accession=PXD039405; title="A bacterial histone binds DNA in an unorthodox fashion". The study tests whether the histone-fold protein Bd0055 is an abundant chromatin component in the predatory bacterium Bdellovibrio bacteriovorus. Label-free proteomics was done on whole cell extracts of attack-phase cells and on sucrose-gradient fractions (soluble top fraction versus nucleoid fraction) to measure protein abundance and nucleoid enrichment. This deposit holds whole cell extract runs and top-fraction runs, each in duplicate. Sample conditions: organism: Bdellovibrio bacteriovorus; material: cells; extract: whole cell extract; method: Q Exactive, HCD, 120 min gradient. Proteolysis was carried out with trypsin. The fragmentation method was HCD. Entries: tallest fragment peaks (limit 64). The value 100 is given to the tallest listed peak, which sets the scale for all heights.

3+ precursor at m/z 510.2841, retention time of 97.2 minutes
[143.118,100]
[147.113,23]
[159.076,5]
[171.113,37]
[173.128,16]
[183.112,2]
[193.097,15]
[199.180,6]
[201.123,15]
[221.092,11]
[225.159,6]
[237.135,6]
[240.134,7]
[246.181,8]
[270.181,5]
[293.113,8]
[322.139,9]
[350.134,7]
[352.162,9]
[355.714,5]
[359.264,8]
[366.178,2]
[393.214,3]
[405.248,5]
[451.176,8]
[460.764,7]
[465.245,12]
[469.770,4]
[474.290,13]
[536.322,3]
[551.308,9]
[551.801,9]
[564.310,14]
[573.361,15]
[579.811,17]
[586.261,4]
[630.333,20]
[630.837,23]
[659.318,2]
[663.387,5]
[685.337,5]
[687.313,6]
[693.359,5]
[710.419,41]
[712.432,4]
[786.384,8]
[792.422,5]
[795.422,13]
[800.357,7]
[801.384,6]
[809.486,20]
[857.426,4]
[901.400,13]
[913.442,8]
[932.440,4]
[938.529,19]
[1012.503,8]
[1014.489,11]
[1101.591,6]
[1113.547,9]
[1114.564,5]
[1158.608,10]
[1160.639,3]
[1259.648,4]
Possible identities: {"GIVTGYEVHVDLVK": "50%", "GLVTGYEVHVDLVK": "50%"}
Leucine and isoleucine cannot be told apart here.
Observed mass: 1527.830 Da
What each peak is for the leading candidate: 147.113 is y1; 246.181 is y2; 359.264 is y3; 474.290 is y4; 573.361 is y5; 710.419 is y6; 355.714 is y6^2; 809.486 is y7; 405.248 is y7^2; 938.529 is y8; 469.770 is y8^2; 1101.591 is y9; 551.308 is y9^2; 1158.608 is y10; 579.811 is y10^2; 1259.648 is y11; 630.333 is y11^2; 171.113 is b2; 270.181 is b3; 460.764 is y8-18^2; 143.118 is a2; 159.076 is internal TG; 173.128 is internal VT-28; 183.112 is internal VT-18; 193.097 is internal GY-28; 201.123 is internal VT; 221.092 is internal GY; 237.135 is internal VH; 293.113 is internal YE; 322.139 is internal TGY; 350.134 is internal GYE; 352.162 is internal HVD; 366.178 is internal EVH; 465.245 is internal EVHV; 630.837 is y11^2+i